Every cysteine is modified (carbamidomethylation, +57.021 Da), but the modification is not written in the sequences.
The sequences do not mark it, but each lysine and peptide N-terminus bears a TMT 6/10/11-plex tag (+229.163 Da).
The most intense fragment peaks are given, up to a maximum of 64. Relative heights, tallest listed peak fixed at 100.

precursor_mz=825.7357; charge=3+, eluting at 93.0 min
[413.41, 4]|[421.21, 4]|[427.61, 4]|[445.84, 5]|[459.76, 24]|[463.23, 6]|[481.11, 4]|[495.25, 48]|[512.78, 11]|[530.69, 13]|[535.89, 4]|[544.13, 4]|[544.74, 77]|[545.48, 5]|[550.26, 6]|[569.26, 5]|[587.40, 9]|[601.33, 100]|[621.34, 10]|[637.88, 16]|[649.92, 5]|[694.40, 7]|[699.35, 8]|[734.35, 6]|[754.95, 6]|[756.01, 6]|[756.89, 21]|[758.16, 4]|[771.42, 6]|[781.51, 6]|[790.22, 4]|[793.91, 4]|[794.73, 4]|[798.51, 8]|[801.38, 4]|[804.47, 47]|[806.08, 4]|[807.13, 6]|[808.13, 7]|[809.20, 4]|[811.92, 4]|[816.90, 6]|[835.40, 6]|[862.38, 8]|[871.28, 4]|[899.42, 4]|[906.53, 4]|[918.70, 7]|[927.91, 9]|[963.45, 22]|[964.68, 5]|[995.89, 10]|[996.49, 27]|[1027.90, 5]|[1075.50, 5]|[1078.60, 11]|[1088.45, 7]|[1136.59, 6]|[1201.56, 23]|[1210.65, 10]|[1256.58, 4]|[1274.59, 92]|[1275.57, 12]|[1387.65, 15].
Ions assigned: 421.21 y_3, 550.26 y_4, 621.34 y_5, 734.35 y_6, 835.40 y_7, 906.53 y_8, 963.45 y_9, 1078.60 y_10, 1274.59 y_12, 637.88 y_12++, 1387.65 y_13, 694.40 y_13++, 459.76 b_5++, 495.25 b_6++, 1088.45 b_7, 544.74 b_7++, 1201.56 b_8, 601.33 b_8++, 649.92 b_9++, 699.35 b_10++, 756.89 b_11++, 927.91 b_15++, 1027.90 b_17++, 530.69 y_10-H2O++, 1256.58 y_12-H2O, 862.38 b_14-H2O++, 1275.57 y_12 isotope
What it could be:
  DCM[Oxidation]EHAVLPVDGATLAEVM[Oxidation]R (99%)
PTMs: oxidation on M3 and oxidation on M19
Formula: C100[13C]4H172N27[15N]O35S3
Calculated mass: 2474.1807 Da
Precursor mass error: +1.9 ppm
Backbone bonds with an ion: 13 of 19
From protein: Clustered mitochondria protein homolog (CLUH, O75153)
Location: 761-780
Protein's organism: Homo sapiens
Order taken from the database: D1-H5, V18-R20

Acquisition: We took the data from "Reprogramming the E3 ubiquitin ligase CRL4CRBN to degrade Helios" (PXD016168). The specimen is from Homo sapiens. Sample details: run type: fraction series; strain: Jurkat; material: cells; health: T-cell acute lymphoblastic leukemia cell line; time: 4 hours; tmt channels: vehicle (DMSO) x3, ALV1 1 µM, ALV2 1 µM; fraction: 2. The proteins underwent trypsin digestion. Run on Orbitrap Fusion Lumos, fragmented with CID. The fragment scans are low resolution (about ±0.5 m/z).